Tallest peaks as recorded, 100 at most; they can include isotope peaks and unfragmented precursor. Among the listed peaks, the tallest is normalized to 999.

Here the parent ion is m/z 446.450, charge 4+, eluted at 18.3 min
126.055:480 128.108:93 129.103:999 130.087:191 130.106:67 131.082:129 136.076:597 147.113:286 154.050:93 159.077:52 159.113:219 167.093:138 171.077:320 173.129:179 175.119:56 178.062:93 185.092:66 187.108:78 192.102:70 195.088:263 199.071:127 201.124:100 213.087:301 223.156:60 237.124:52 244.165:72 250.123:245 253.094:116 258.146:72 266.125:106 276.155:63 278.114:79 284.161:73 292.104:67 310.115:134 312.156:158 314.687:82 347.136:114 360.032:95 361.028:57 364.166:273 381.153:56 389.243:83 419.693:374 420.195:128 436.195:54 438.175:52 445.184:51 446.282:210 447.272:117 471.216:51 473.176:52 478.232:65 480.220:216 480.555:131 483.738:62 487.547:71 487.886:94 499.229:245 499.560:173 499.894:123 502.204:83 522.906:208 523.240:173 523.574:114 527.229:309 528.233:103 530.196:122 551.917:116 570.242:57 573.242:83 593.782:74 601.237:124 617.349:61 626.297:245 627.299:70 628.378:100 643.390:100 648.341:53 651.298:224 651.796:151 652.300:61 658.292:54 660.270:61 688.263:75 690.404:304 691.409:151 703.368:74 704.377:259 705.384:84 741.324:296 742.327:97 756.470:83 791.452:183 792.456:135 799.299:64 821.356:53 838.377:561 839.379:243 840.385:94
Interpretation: ESAGHDGYKPDVYNCK
Reliability: near certain
Close rivals: n/a
Mods: none
Molecular formula: C76H111N21O27S
Monoisotopic mass: 1781.7679 Da
Explained intensity: 55%
Cleavages seen: 14 of 15
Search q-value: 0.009
Stretches of unproven order: G7-Y8
Matched peaks:
129.103 y1-18
136.076 immonium Y
838.377 y7
419.693 y7(2+)
527.229 y4
741.324 y6
147.113 y1
364.166 y3
499.229 y13(3+)
250.123 y2
626.297 y5
839.379 y7+i
651.298 y11(2+)
480.220 y12(3+)
522.906 y14(3+)
130.087 y1-17
499.560 y13(3+)+i
523.240 y14(3+)+i
312.156 int PDV
651.796 y11(2+)+i
310.115 int GHD
480.555 y12(3+)+i
420.195 y7(2+)+i
199.071 b2-18
499.894 y13(3+)+2i
551.917 y15(3+)
523.574 y14(3+)+2i
347.136 y3-17
266.125 int AGH
528.233 y4+i
742.327 y6+i
840.385 y7+2i
593.782 y10(2+)
627.299 y5+i
130.106 y1-18+i
799.299 b8-18
483.738 y8(2+)
652.300 y11(2+)+2i
570.242 b11-18(2+)
381.153 int AGHD
821.356 y7-17
473.176 int HDGY

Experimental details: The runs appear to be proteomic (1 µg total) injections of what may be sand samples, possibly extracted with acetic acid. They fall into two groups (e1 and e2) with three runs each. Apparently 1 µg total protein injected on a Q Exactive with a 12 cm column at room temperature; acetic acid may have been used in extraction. Digestion protease: trypsin. Dissociation method: HCD.